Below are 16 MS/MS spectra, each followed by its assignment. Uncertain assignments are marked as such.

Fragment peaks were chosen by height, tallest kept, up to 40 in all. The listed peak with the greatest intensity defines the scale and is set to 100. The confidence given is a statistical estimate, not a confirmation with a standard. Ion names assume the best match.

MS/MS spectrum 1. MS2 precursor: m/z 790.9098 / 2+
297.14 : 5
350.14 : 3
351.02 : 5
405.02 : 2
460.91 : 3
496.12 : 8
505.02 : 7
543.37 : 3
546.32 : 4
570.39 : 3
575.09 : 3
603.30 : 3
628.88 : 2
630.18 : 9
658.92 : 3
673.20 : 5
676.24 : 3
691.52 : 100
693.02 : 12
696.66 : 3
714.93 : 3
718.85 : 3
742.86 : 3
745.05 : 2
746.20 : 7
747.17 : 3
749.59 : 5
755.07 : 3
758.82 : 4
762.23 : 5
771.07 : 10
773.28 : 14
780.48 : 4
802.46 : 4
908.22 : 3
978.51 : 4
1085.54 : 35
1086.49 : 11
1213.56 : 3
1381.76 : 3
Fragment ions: {"y4": 673.20, "y5 +E": 802.46, "y8 +PAD": 1085.54, "y8(2+)": 543.37, "y9 +Q": 1213.56, "y11 +PA": 1381.76, "y11(2+)": 691.52, "b3 +AQP": 297.14, "b5 +AQ": 496.12, "b9": 908.22, "b4-H2O": 350.14, "b4-NH3": 351.02, "b6-H2O": 575.09, "b8-NH3": 762.23, "y8 M+1": 1086.49}
Best match: AQPAQPADEPAEK[TMT6plex], 0.99
Explained intensity: 63% | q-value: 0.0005 | Source protein: Proteasome subunit alpha type-1 (PSMA1, P25786) | Location: 244-256 | Species: Homo sapiens

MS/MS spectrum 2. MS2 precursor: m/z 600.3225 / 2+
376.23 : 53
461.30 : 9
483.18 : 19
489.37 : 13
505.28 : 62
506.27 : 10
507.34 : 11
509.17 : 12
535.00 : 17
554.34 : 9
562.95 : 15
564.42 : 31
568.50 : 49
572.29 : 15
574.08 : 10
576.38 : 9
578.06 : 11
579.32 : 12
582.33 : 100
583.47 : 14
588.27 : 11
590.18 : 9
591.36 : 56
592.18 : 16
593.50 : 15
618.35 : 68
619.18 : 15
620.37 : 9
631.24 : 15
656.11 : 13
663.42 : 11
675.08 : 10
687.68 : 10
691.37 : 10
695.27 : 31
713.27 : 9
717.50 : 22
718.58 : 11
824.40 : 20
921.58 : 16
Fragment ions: {"y1 +K[TMT6plex]": 376.23, "y2 +E": 505.28, "y3 +L": 618.35, "y4 +V": 717.50, "y6 +GM[Oxidation]": 921.58, "y6(2+)": 461.30, "y7(2+) +F": 535.00, "b4": 483.18, "b5 +V": 582.33, "b6 +L": 695.27, "b7 +E": 824.40, "prec-H2O(2+)": 591.36, "y2 M+1": 506.27, "b5 M+1": 583.47, "y3 M+1": 619.18, "y4 M+1": 718.58}
Best match: MFGM[Oxidation]VLEK[TMT6plex], 0.99
Explained intensity: 61% | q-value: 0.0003 | Source protein: Exportin-2 (CSE1L, P55060) | Location: 817-824 | Species: Homo sapiens

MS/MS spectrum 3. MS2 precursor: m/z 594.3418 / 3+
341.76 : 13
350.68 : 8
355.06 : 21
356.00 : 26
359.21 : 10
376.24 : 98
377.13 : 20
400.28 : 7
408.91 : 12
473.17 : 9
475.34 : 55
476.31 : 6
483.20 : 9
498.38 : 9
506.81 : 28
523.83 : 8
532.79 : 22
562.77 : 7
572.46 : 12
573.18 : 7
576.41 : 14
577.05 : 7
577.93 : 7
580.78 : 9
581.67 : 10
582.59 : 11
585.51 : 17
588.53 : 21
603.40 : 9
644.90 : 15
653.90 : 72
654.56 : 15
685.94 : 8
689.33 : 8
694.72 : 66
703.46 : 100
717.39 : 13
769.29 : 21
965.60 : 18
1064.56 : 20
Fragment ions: {"y1 +K[TMT6plex]": 376.24, "y2 +V": 475.34, "y3 +Q": 603.40, "y4 +N": 717.39, "y5(2+) +V": 408.91, "y7(2+) +PV": 506.81, "y10(2+) +HGT": 654.56, "b8": 769.29, "b10 +PV": 965.60, "b10(2+)": 483.20, "b11 +V": 1064.56, "b11(2+)": 532.79, "b13(2+) +NQ": 653.90, "b14(2+) +V": 703.46, "y9-H2O(2+)": 577.05, "b11-H2O(2+)": 523.83, "b12-H2O(2+)": 580.78, "b13-H2O(2+)": 644.90, "y1-NH3 or y4(2+)": 359.21, "prec-H2O(3+)": 588.53, "y1 M+1": 377.13, "y2 M+1": 476.31}
Best match: TGTITHGTPVVNQVK[TMT6plex], 0.99
Explained intensity: 69% | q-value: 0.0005 | Source protein: Copper-transporting ATPase 1 (ATP7A, Q04656) | Location: 1046-1060 | Species: Homo sapiens

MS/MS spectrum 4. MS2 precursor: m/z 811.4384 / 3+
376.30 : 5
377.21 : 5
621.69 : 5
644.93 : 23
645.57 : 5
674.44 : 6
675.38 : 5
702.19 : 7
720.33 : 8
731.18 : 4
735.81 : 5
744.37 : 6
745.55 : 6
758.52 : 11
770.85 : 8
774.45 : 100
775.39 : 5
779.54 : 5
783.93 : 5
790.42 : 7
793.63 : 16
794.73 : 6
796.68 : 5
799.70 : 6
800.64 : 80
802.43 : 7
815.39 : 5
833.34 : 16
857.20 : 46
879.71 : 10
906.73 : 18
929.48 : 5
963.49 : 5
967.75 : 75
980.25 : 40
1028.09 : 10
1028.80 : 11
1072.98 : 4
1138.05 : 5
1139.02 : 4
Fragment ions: {"y1 +K[TMT6plex]": 376.30, "y7(2+)": 644.93, "y10(2+) +PTI": 800.64, "y11(2+) +L": 857.20, "y12(2+) +V": 906.73, "y13(2+) +M[Oxidation]": 980.25, "b7": 720.33, "b8 +L": 833.34, "b17(2+)": 1028.80}
Best match: DGDSVM[Oxidation]VLPTIPEEEAK[TMT6plex]K[TMT6plex], 0.90
Explained intensity: 41% | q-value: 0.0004 | Source protein: Peroxiredoxin-6 (PRDX6, P30041) | Location: 183-200 | Species: Homo sapiens

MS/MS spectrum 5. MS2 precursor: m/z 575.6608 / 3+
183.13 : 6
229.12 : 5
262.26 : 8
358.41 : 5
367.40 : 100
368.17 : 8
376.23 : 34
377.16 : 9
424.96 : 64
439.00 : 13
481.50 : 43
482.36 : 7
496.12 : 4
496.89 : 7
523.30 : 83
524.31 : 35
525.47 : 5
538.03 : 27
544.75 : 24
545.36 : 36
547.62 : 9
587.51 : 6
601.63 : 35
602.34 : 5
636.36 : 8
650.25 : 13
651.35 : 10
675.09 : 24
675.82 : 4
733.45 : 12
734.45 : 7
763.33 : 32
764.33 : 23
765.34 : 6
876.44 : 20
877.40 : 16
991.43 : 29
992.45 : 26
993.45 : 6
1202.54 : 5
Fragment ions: {"y7(2+)": 439.00, "y8(2+) +D": 496.89, "y10 +PI": 1202.54, "y10(2+)": 601.63, "b2 +[TMT6plex]-HR": 523.30, "b4 +PI": 733.45, "b4(2+)": 367.40, "b5(2+) +D": 424.96, "b6(2+) +I": 481.50, "b7(2+) +L": 538.03, "b9(2+) +EM[Oxidation]": 675.82, "y9-NH3(2+) or y9-H2O(2+)": 544.75, "b2 M+1": 524.31, "b4 M+1": 734.45}
Best match: [TMT6plex]-HRPIDILEM[Oxidation]LSR, 0.99
Explained intensity: 56% | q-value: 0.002 | Source protein: mRNA-decapping enzyme 1A (DCP1A, Q9NPI6) | Location: 152-163 | Species: Homo sapiens

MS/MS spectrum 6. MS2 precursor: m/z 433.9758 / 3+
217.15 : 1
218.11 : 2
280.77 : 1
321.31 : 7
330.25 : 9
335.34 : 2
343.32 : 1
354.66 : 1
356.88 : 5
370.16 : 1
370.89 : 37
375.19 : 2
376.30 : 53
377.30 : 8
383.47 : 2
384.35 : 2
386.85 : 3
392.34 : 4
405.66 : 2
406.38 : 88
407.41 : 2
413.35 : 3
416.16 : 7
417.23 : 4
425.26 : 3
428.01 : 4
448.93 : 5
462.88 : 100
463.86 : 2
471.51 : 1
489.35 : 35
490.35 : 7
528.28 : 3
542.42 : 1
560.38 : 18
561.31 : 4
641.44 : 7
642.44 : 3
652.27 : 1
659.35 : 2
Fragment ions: {"y1 +K[TMT6plex]": 376.30, "y2 +L": 489.35, "y3 +A": 560.38, "y5(2+) +LV": 386.85, "b3 +K[TMT6plex]AV": 528.28, "b4 +L": 641.44, "b5(2+) +V": 370.89, "b6(2+) +A": 406.38, "b7(2+) +L": 462.88, "a1 or y4(2+)": 330.25, "y1 M+1": 377.30, "y2 M+1": 490.35, "y3 M+1": 561.31}
Best match: K[TMT6plex]AVLVALK[TMT6plex], 0.55 or [TMT6plex]-KAVLVALK[TMT6plex], 0.40
The doubt is over which residue is modified.
Source protein: Valine--tRNA ligase (VARS1, P26640) | Location: 638-645 | Species: Homo sapiens

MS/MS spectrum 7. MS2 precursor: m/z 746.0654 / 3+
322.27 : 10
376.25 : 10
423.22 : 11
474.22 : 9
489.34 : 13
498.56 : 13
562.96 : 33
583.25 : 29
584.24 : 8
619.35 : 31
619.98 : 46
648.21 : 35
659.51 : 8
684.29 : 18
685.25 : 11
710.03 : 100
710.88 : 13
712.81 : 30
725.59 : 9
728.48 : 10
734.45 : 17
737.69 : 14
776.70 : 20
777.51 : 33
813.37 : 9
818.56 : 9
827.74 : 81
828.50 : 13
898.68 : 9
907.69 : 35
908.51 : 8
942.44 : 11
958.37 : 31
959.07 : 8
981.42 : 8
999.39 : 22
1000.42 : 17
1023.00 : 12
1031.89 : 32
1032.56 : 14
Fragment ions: {"y2 +FR": 322.27, "y3 +T": 423.22, "y4 +C[Carbamidomethyl]": 583.25, "y5 +T": 684.29, "y6 +E": 813.37, "y7 +E": 942.44, "y8 +G": 999.39, "b8(2+)": 498.56, "b9(2+) +E": 562.96, "b10(2+) +L": 619.35, "b11(2+) +G": 648.21, "b14(2+) +EET": 827.74, "b15(2+) +C[Carbamidomethyl]": 907.69, "b16(2+) +T": 958.37, "b17(2+) +F": 1031.89, "y8-H2O": 981.42, "b14-H2O(2+)": 818.56, "b15-H2O(2+)": 898.68, "b17-NH3(2+) or b17-H2O(2+)": 1023.00, "y4 M+1": 584.24, "y8 M+1": 1000.42}
Best match: K[TMT6plex]VPGVTAIELGEETC[Carbamidomethyl]TFR, 0.85 or [TMT6plex]-KVPGVTAIELGEETC[Carbamidomethyl]TFR, 0.15
The doubt is over which residue is modified.
Explained intensity: 55% | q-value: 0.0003 | Source protein: RNA-binding protein FXR2 (FXR2, P51116) | Location: 256-273 | Species: Homo sapiens

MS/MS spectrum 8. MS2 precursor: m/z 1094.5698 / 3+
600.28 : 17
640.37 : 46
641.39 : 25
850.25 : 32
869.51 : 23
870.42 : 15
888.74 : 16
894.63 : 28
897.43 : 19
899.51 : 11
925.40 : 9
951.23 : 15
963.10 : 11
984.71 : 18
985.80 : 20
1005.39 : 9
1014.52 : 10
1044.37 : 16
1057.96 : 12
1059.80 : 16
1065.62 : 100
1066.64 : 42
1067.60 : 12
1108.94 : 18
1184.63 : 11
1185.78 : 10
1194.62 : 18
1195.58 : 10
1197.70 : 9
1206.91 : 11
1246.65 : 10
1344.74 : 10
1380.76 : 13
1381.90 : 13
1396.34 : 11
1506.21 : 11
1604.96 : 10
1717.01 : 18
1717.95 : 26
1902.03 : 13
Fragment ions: {"y6": 640.37, "y8 +TQ": 869.51, "y10 +PV": 1065.62, "y11 +E": 1194.62, "y13 +DA": 1380.76, "b3 +[TMT6plex]-EIQ": 600.28, "b6 +SPL": 897.43, "b7 +S": 984.71, "b9 +SI": 1184.63, "b10 +C[Carbamidomethyl]": 1344.74, "b14": 1717.01, "b15(2+) +A": 894.63, "b16(2+) +L": 951.23, "b18(2+) +DA": 1044.37, "b19(2+) +E": 1108.94, "b21(2+) +PV": 1206.91, "b14-H2O(2+)": 850.25, "b21-H2O(2+)": 1197.70, "b25-H2O(2+) or y27-H2O(2+)": 1396.34, "y6 M+1": 641.39, "y8 M+1": 870.42, "y10 M+1": 1066.64, "b9 M+1": 1185.78, "y11 M+1": 1195.58, "y13 M+1": 1381.90}
Best match: [TMT6plex]-EIQSPLSSIC[Carbamidomethyl]DGSIALDAEPVTQPASLPR via the M+1 peak, 0.90
Explained intensity: 74% | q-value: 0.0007 | Source protein: WD repeat and coiled-coil-containing protein (WDCP, Q9H6R7) | Location: 498-526 | Species: Homo sapiens

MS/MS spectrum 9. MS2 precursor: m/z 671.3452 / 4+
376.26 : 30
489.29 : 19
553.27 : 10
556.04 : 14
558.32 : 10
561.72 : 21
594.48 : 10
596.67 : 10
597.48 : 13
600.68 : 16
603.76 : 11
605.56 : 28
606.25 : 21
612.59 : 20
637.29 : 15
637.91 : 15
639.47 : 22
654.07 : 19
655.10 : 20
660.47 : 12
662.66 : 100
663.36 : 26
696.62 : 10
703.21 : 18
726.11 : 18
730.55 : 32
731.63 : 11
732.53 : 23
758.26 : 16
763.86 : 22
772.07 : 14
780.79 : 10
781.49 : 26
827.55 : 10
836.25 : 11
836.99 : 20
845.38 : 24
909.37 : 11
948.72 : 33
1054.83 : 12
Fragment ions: {"y1 +K[TMT6plex]": 376.26, "y2 +L": 489.29, "y9(2+)": 637.29, "y10(2+) +W": 730.55, "y11(2+) +T": 780.79, "y12(2+) +Q": 845.38, "y13(2+) +Q": 909.37, "y15(2+) +EY": 1054.83, "b7(2+)": 561.72, "b8(2+) +T": 612.59, "b13(2+)": 948.72, "y3-H2O": 558.32, "b4 or b15(3+)": 703.21}
Best match: SK[TMT6plex]EEYQQTWYHEGPNSLK[TMT6plex], 0.99
Explained intensity: 33% | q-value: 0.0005 | Source protein: U4/U6 small nuclear ribonucleoprotein Prp4 (PRPF4, O43172) | Location: 158-175 | Species: Homo sapiens

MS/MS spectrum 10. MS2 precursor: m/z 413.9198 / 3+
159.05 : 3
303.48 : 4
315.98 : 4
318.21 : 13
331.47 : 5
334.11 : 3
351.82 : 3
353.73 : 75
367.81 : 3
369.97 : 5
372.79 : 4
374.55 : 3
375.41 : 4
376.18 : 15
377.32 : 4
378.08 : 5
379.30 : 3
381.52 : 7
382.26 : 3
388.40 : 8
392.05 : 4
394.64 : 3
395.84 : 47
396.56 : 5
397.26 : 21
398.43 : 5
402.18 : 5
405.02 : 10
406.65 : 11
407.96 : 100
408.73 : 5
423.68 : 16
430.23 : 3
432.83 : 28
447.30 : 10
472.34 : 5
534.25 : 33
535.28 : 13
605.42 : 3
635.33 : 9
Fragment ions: {"y1 +K[TMT6plex]": 376.18, "y2 +A": 447.30, "y3 +S": 534.25, "y4 +A": 605.42, "b2 +K[TMT6plex]N": 472.34, "b3 +Y": 635.33, "b3(2+)": 318.21, "b4(2+) +A": 353.73, "b5(2+) +S": 397.26, "y2-NH3": 430.23, "b5-H2O(2+)": 388.40, "b6-H2O(2+)": 423.68, "b6(2+) or y6-H2O(2+)": 432.83, "prec-H2O(3+)": 407.96, "y1 M+1": 377.32, "y3 M+1": 535.28}
Best match: K[TMT6plex]NYASAK[TMT6plex], 0.65 or [TMT6plex]-KNYASAK[TMT6plex], 0.15
The doubt is over which residue is modified.

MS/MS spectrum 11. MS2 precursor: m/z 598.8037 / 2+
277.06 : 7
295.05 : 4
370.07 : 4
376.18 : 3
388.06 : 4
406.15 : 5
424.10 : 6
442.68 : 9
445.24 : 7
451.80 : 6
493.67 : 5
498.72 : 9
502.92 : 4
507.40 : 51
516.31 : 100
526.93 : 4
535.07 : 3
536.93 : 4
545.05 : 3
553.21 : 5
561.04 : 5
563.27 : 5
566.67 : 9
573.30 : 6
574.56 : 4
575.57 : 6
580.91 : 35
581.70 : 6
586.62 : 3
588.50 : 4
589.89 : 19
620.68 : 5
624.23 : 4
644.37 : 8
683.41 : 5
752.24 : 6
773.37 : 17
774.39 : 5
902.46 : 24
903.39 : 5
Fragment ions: {"y2 +EF": 295.05, "y3 +E": 424.10, "y4 +E": 553.21, "y5 +A": 624.23, "y6 +Q": 752.24, "b2 +SK[TMT6plex]": 445.24, "b3 +Q": 573.30, "b4 +A": 644.37, "b5 +E": 773.37, "b6 +E": 902.46, "b7(2+) +E": 516.31, "y2-H2O": 277.06, "y3-H2O": 406.15, "y4-H2O": 535.07, "b6-H2O(2+)": 442.68, "b7-H2O(2+)": 507.40, "prec-H2O(2+)": 589.89, "b5 M+1": 774.39, "b6 M+1": 903.39}
Best match: SK[TMT6plex]QAEEEF, 0.99
Explained intensity: 69% | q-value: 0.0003 | Source protein: Threonine--tRNA ligase 1, cytoplasmic (TARS1, P26639) | Location: 716-723 | Species: Homo sapiens

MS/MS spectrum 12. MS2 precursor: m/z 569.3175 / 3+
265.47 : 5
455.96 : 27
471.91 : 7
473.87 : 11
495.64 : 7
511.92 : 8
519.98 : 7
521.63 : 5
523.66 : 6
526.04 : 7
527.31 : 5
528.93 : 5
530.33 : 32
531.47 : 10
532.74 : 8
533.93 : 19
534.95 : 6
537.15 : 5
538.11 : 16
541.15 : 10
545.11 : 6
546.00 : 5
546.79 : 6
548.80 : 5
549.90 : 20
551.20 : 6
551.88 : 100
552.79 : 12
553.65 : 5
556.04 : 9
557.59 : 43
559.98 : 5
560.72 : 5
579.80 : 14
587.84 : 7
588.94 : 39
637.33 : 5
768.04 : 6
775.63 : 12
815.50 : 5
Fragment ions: {"y3 +PGK[TMT6plex]": 530.33, "y6 +PST": 815.50, "y9(2+) +TDS": 559.98, "b8(2+)": 538.11, "b9(2+) +T": 588.94, "b10(2+) +P": 637.33, "b9-H2O(2+)": 579.80, "y3 M+1": 531.47}
Best match: TK[TMT6plex]ETDSPSTPGK[TMT6plex], 0.25

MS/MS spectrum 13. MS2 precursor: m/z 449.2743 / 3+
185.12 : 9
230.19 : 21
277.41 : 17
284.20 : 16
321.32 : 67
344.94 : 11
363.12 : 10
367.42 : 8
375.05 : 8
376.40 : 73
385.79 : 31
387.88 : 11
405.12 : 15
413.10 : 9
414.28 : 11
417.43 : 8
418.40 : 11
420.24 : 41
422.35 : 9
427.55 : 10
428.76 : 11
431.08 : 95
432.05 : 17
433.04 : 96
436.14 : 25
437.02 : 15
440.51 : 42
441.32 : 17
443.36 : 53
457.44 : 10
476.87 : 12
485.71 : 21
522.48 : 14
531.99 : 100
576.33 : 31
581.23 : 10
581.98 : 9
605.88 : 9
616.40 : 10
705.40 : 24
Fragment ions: {"y1 +K[TMT6plex]": 376.40, "y3 +EA": 576.33, "y4 +E": 705.40, "y5(2+) +K[TMT6plex]": 531.99, "y6(2+) +V": 581.23, "y7(3+) +P": 420.24, "b2 +SP": 185.12, "b3 +V": 284.20, "b4(2+) +K[TMT6plex]": 321.32, "b5(2+) +E": 385.79, "b7(2+) +EA": 485.71, "prec-H2O(3+)": 443.36}
Best match: SPVK[TMT6plex]EEAK[TMT6plex], 0.98
Explained intensity: 47% | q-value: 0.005 | Source protein: Neurofilament heavy polypeptide (NEFH, P12036) | Species: Homo sapiens

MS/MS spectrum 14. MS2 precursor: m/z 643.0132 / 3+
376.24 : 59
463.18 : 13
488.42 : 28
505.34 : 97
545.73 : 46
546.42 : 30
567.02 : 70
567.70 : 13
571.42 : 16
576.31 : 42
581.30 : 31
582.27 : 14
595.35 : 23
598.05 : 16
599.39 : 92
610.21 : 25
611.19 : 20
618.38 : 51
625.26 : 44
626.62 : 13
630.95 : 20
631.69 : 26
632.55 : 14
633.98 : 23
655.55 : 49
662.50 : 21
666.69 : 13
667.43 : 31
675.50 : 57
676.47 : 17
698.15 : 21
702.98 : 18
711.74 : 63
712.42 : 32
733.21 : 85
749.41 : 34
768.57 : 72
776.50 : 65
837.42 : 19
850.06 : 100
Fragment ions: {"y1 +K[TMT6plex]": 376.24, "y2 +E": 505.34, "y3 +L": 618.38, "y6(2+) +VDK[TMT6plex]": 595.35, "y7(2+) +C[Carbamidomethyl]": 675.50, "y8(2+) +D": 733.21, "y9(2+) +A": 768.57, "y10(2+) +Y": 850.06, "y11(3+) +E": 610.21, "b4": 463.18, "b7 +DC[Carbamidomethyl]V": 837.42, "b9(2+) +DK[TMT6plex]": 655.55, "b10(2+) +L": 711.74, "b11(2+) +E": 776.50, "b10-H2O(2+)": 702.98, "y4(2+) or y2-NH3": 488.42}
Best match: VEYADC[Carbamidomethyl]VDK[TMT6plex]LEK[TMT6plex], 0.99
Explained intensity: 54% | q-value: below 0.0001 | Source protein: Nucleoporin NUP188 (NUP188, Q5SRE5) | Location: 156-167 | Species: Homo sapiens

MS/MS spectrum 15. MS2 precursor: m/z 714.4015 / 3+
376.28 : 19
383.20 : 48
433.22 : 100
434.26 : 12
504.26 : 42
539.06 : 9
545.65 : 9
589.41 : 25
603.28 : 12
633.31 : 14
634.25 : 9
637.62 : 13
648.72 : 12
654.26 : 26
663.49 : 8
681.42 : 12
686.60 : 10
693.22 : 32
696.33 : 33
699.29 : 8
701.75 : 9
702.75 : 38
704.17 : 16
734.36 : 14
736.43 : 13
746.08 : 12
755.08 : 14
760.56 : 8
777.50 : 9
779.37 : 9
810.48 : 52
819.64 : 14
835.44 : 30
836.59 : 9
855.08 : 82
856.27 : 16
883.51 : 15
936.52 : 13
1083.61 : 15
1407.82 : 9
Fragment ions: {"y1 +K[TMT6plex]": 376.28, "y2 +G": 433.22, "y3 +A": 504.26, "y4 +E": 633.31, "y5 +T": 734.36, "y9(2+)": 545.65, "y10(2+) +D": 603.28, "y11(2+) +T": 654.26, "b7": 736.43, "b8 +V": 835.44, "b9 +T": 936.52, "b14": 1407.82, "b14(2+)": 704.17, "b15(2+) +T": 755.08, "b16(2+) +E": 819.64, "b17(2+) +A": 855.08, "b18(2+) +G": 883.51, "b15-H2O(2+)": 746.08, "b16-H2O(2+)": 810.48, "y2 M+1": 434.26, "b8 M+1": 836.59}
Best match: VLPLEALVTDAGEVTEAGK[TMT6plex], 0.99
Explained intensity: 62% | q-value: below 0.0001 | Source protein: Stalled ribosome sensor GCN1 (GCN1, Q92616) | Location: 617-635 | Species: Homo sapiens

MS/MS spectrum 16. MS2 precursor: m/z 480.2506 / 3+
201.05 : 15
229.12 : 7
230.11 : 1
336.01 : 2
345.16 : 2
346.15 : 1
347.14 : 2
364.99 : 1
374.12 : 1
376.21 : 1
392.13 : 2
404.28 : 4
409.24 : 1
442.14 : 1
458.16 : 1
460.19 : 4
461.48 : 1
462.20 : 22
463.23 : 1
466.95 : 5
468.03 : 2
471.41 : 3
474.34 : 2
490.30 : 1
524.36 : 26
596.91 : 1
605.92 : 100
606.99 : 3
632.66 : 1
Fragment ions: {"y3 +GLR": 345.16, "y4 +D": 460.19, "y6(2+) +DK[TMT6plex]": 466.95, "y7(2+) +D": 524.36, "y8(2+) +Y": 605.92, "y8(3+)": 404.28, "b2 +DL": 229.12, "b3 +Y": 392.13, "a2": 201.05, "prec-H2O(3+)": 474.34}
Best match: DLYDDK[TMT6plex]DGLR, 0.99
Explained intensity: 77% | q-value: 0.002 | Source protein: Splicing factor 3A subunit 3 (SF3A3, Q12874) | Location: 59-68 | Species: Homo sapiens

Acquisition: Material from Homo sapiens was analysed. Sample conditions: strain: SH-SY5Y; material: cell lysate; extract: streptavidin enrichment of probe-labelled proteins. The proteins were cleaved with trypsin. Run on Orbitrap Fusion Lumos, fragmented with CID. MS2 resolution: low (0.5 m/z tolerance).